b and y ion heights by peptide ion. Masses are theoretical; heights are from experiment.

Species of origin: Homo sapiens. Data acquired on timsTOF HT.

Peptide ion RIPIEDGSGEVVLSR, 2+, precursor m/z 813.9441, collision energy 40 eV
'262.151' '26' (y2)
'270.192' '20' (b2)
'375.235' '24' (y3)
'573.372' '25' (y5)
'609.372' '28' (b5)
'702.414' '16' (y6)
'724.399' '100' (b6)
'759.436' '15' (y7)
'781.420' '16' (b7)
'846.468' '11' (y8)
'868.452' '10' (b8)
'903.489' '50' (y9)
'925.474' '12' (b9)
'1018.516' '25' (y10)
'1054.516' '29' (b10)
'1147.559' '15' (y11)
'1153.585' '9' (b11)
'1252.653' '16' (b12)
'1260.643' '22' (y12)
'1357.696' '17' (y13)
'1452.769' '8' (b14)
'1470.780' '11' (y14)

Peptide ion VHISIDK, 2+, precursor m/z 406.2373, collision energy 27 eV
'237.135' '54' (b2)
'262.140' '36' (y2)
'350.219' '100' (b3)
'375.224' '25' (y3)
'437.251' '61' (b4)
'462.256' '27' (y4)
'575.340' '87' (y5)
'712.399' '57' (y6)

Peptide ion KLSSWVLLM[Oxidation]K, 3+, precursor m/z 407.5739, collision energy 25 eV
'242.186' '26' (b2)
'260.662' '36' (y4^2+)
'294.148' '51' (y2)
'301.668' '23' (b5^2+)
'329.218' '14' (b3)
'407.232' '68' (y3)
'416.250' '13' (b4)
'520.316' '100' (y4)
'602.330' '50' (b5)
'619.385' '27' (y5)
'701.398' '54' (b6)
'805.464' '18' (y6)
'979.528' '11' (y8)

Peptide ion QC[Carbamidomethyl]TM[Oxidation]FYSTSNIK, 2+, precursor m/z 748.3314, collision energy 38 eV
'461.272' '56' (y4)
'537.180' '31' (b4)
'562.320' '66' (y5)
'649.352' '98' (y6)
'812.415' '82' (y7)
'959.483' '100' (y8)
'1106.519' '81' (y9)
'1367.597' '67' (y11)

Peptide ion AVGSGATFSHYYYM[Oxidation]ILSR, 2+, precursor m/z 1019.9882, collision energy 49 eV
'544.273' '54' (b7)
'691.341' '100' (b8)
'778.373' '31' (b9)
'798.418' '64' (y6)
'915.432' '46' (b10)
'961.481' '69' (y7)
'1078.495' '50' (b11)
'1124.545' '46' (y8)

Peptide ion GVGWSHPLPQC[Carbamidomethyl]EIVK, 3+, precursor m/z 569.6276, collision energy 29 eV
'214.119' '2' (b3)
'359.265' '4' (y3)
'361.174' '6' (b7^2+)
'400.198' '3' (b4)
'417.716' '4' (b8^2+)
'437.229' '10' (y7^2+)
'487.230' '2' (b5)
'488.308' '3' (y4)
'530.272' '4' (b10^2+)
'542.297' '7' (y9^2+)
'610.287' '6' (b11^2+)
'610.826' '15' (y10^2+)
'624.289' '6' (b6)
'648.339' '9' (y5)
'654.342' '24' (y11^2+)
'674.809' '5' (b12^2+)
'721.342' '4' (b7)
'747.382' '11' (y12^2+)
'775.893' '98' (y13^2+)
'776.397' '100' (y6)
'825.427' '4' (y14^2+)
'834.426' '6' (b8)
'873.450' '24' (y7)
'931.478' '2' (b9)
'986.534' '8' (y8)
'1059.537' '3' (b10)
'1083.587' '26' (y9)
'1220.646' '3' (y10)
'1307.678' '2' (y11)

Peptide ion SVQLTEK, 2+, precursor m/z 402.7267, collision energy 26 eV
'276.155' '6' (y2)
'315.166' '7' (b3)
'377.203' '38' (y3)
'428.250' '2' (b4)
'490.287' '27' (y4)
'618.346' '100' (y5)
'717.414' '10' (y6)